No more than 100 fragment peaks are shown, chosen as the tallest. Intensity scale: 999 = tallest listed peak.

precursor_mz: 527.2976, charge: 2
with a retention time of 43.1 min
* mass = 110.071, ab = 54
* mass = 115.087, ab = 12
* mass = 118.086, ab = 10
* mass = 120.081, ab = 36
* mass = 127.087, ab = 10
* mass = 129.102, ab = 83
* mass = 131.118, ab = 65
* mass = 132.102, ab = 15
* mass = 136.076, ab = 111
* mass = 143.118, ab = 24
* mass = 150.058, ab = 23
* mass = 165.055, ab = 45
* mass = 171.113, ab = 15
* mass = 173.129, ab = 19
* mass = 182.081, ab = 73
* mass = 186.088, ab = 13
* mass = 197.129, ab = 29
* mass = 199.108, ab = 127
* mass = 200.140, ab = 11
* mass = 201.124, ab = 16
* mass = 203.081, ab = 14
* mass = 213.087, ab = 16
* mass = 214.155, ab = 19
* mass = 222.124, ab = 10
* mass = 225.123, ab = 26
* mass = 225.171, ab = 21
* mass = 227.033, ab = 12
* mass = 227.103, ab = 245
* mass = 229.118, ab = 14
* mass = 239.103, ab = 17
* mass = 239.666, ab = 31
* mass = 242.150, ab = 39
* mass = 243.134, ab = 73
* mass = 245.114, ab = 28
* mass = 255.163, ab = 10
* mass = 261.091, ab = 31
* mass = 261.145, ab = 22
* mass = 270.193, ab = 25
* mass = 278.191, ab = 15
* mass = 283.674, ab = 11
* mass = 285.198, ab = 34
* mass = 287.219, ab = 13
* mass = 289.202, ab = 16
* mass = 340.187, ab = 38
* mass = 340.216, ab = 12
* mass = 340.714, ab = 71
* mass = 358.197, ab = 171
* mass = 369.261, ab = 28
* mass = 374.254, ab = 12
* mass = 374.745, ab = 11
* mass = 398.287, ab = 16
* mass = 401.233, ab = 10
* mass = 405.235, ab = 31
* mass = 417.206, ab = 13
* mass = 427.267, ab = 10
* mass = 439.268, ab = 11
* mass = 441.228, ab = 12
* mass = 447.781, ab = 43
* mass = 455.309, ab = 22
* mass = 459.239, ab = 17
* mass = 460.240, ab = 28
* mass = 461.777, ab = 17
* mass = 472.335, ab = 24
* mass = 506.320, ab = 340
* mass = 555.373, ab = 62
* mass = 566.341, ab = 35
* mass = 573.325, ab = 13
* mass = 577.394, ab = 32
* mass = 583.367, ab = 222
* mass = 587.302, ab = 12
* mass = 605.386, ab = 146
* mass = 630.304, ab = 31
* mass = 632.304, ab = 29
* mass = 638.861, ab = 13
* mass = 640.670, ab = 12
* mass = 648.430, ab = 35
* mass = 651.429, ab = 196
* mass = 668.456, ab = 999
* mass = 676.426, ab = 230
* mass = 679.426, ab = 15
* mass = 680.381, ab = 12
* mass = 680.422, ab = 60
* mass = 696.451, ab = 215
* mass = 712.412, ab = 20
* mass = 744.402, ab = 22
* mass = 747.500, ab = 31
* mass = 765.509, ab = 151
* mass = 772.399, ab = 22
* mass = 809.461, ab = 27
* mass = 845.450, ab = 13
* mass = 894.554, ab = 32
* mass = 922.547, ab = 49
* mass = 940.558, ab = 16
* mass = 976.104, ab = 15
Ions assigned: y1+ +M = 150.058, b2+ +RL = 270.193, b3+ +V = 369.261, b4+ +H = 506.320, b5+ +V = 605.386, b6+ +A = 676.426, y2-H2O+ = 261.091, a5+ = 577.394, a6+ = 648.430, immonium H = 110.071
Suggested sequence: RLVHVAVEM - 0.98
Modified residues: none; Calculated monoisotopic mass: 1052.5801 Da; Error: +0.5 ppm; Protein: ATP-dependent RNA helicase DDX54 (DDX54, Q8TDD1); Location: 226-234; Organism: Homo sapiens
Likely co-fragmented peptide: RLKGQIPEI [z=2] - y1+ = 132.102, y2+ = 261.145, y3+ = 358.197, b3+ = 398.287, b4+ = 455.309, b5+ = 583.367, b6+ = 696.451, b8+ = 922.547

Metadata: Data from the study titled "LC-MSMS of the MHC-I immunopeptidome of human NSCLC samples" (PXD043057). This sample is of Homo sapiens origin. Recorded for this sample: material: lung tumor tissue; clinical group: non-small cell lung carcinoma; extract: MHC class I immunoprecipitation (W6/32), eluted peptides. Digestion: none; peptides measured without protease treatment. The mass spectrometer was orbitrap.